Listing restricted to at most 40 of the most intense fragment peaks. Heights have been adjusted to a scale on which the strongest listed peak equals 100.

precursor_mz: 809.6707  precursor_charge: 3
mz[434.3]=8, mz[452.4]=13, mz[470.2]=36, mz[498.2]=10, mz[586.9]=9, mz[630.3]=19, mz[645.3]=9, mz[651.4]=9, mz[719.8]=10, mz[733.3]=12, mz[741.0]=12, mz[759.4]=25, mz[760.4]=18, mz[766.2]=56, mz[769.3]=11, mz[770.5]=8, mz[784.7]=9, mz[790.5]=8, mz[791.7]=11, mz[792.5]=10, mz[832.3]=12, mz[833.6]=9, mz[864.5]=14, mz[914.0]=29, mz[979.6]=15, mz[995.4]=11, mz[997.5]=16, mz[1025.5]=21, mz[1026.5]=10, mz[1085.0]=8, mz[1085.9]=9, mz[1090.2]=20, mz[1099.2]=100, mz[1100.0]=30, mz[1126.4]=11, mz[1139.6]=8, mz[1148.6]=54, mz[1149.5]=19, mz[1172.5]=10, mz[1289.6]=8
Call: TTPAVC[+57.0215]EGPC[+57.0215]VEGC[+57.0215]QC[+57.0215]DAGFVL (weak, 60%)
Precursor neutral mass: 2425.990 Da
Peaks accounted for: 1126.4 = y10, 470.2 = b5, 630.3 = b6, 759.4 = b7, 1172.5 = b11, 586.9 = b11^2, 651.4 = b12^2, 1025.5 = b19^2, 1099.2 = b20^2, 1148.6 = b21^2, 1090.2 = b20-H2O^2, 1139.6 = b21-H2O^2

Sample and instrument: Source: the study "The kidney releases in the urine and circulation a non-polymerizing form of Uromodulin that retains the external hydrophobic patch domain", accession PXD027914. Biological source: Homo sapiens. Sample conditions: method: Orbitrap Fusion Lumos, chymotrypsin digest, CID. The peptides result from digestion with chymotrypsin. MS/MS fragmentation: CID. The fragment scans are low resolution (about ±0.5 m/z).